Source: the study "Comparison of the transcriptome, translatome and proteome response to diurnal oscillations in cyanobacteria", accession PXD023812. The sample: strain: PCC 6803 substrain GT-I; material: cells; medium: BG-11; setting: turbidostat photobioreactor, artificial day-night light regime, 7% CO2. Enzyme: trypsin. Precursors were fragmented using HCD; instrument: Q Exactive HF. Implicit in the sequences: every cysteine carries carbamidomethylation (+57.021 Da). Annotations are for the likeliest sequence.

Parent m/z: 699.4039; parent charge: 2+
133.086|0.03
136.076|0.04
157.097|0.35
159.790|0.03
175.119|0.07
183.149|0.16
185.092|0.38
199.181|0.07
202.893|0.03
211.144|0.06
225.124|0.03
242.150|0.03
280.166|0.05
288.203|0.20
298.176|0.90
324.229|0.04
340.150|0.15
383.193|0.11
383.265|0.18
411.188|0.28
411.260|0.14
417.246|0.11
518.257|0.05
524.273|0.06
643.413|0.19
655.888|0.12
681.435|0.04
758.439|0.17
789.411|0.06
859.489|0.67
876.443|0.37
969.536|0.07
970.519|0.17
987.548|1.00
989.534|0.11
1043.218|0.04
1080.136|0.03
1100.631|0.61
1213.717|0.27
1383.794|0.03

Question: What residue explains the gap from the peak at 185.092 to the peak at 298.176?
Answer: Difference 113.084, in line with leucine or isoleucine (L/I) (residue mass 113.084).

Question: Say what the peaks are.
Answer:
mz,ion
987.548,y_8
298.176,b_3
859.489,y_7
1100.631,y_9
185.092,b_2
157.097,a_2
1213.717,y_10
288.203,y_2
643.413,y_5
383.265,a_4
970.519,y_8-NH3
758.439,y_6
183.149,PL-CO internal
411.260,b_4
655.888,y_11 2+
417.246,y_3
175.119,y_1
969.536,y_8-H2O
211.144,PL internal
280.166,b_3-H2O
324.229,PLL internal
242.150,LQ internal

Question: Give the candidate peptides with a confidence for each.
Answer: SPLLQTDLIELR
Conf.: 99%

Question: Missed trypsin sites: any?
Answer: It has none.